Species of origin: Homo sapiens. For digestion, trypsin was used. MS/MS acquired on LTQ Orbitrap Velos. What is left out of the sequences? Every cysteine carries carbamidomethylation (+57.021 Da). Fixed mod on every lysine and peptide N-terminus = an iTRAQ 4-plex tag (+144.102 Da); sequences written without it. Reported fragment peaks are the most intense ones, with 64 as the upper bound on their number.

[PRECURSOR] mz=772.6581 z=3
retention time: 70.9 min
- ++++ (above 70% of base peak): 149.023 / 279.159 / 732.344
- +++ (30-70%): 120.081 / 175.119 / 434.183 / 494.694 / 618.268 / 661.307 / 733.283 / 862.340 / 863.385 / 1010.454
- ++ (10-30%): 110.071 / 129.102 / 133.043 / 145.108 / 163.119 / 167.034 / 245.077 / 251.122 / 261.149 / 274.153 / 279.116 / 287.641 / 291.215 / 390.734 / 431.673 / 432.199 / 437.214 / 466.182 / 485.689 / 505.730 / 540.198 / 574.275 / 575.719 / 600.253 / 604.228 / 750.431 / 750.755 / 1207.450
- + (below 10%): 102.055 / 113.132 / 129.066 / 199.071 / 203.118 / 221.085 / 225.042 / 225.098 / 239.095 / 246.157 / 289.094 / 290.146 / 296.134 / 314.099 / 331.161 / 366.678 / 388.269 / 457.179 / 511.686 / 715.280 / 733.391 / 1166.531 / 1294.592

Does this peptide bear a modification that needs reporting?
No, none.

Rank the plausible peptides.
ECPSDECGAGVFMASHFDR - very high

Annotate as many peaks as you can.
imm(E)	102.055
imm(H)	110.071
imm(F)	120.081
int(GA)	129.066
imm(C(cam))	133.043
whole tag	145.108
y1	175.119
int(SH)	225.098
int(DE)	245.077
a1	246.157
int(FM-CO)	251.122
b1	274.153
int(FM)	279.116
y4^2	287.641
y2	290.146
int(ASH)	296.134
y5^2	331.161
y6^2	366.678
y7^2	432.199
b2	434.183
y3	437.214
y8^2	505.730
y4	574.275
b4-H2O	600.253
b4	618.268
y5	661.307
b5-H2O	715.280
y6	732.344
b6	862.340
y7	863.385
y8	1010.454
b10	1207.450
y12	1294.592

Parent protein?
Ubiquitin-ribosomal protein eS31 fusion protein (RPS27A, P62979), residues 120 to 138.

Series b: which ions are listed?
b1, b2, b4, b6 and b10.

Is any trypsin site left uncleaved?
No missed sites.

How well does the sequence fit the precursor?
Calculation gives m/z 772.6582, hence an error of -0.1 ppm.